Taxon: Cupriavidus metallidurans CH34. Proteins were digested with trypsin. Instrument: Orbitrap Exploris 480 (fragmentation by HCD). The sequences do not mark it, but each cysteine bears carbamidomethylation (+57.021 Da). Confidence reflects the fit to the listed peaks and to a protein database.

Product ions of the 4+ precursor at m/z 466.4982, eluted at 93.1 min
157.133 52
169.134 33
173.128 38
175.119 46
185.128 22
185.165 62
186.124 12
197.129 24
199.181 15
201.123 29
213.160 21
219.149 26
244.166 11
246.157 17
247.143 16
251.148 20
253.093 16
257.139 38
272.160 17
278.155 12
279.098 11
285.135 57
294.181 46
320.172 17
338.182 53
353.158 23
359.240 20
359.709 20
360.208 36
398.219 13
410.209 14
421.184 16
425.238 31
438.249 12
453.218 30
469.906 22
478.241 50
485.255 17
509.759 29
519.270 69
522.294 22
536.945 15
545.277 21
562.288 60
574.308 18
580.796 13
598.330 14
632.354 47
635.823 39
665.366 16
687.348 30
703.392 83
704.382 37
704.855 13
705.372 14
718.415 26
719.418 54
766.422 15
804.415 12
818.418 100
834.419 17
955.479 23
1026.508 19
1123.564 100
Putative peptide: AALSLHFPAHDALCIAR
P(correct): 99%
PTMs: only the fixed ones
Elemental formula: C83H131N25O22S
Mass error: +0.8 ppm
Explained intensity: 44%
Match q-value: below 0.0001
Neutral mass: 1861.964 Da
Fragment ions:
157.133 52 ?
169.134 33 ?
173.128 38 ?
175.119 46 y1
185.128 22 ?
185.165 62 ?
186.124 12 ?
197.129 24 ?
199.181 15 ?
201.123 29 ?
213.160 21 ?
219.149 26 ?
244.166 11 ?
246.157 17 y2
247.143 16 ?
251.148 20 ?
253.093 16 ?
257.139 38 ?
272.160 17 internal ALS
278.155 12 ?
279.098 11 ?
285.135 57 ?
294.181 46 ?
320.172 17 internal SLH-H2O
338.182 53 internal SLH
353.158 23 ?
359.240 20 y3
359.709 20 ?
360.208 36 ?
398.219 13 internal LHF
410.209 14 ?
421.184 16 internal PAHD
425.238 31 ?
438.249 12 ?
453.218 30 ?
469.906 22 y12(3+)
478.241 50 y8(2+)
485.255 17 ?
509.759 29 ?
519.270 69 y4
522.294 22 ?
536.945 15 ?
545.277 21 ?
562.288 60 y10(2+)
574.308 18 y15(3+)
580.796 13 b11(2+)
598.330 14 ?
632.354 47 y5
635.823 39 y11(2+)
665.366 16 ?
687.348 30 ?
703.392 83 y6
704.382 37 ?
704.855 13 ?
705.372 14 ?
718.415 26 ?
719.418 54 ?
766.422 15 ?
804.415 12 y14(2+)
818.418 100 y7
834.419 17 ?
955.479 23 y8
1026.508 19 y9
1123.564 100 y10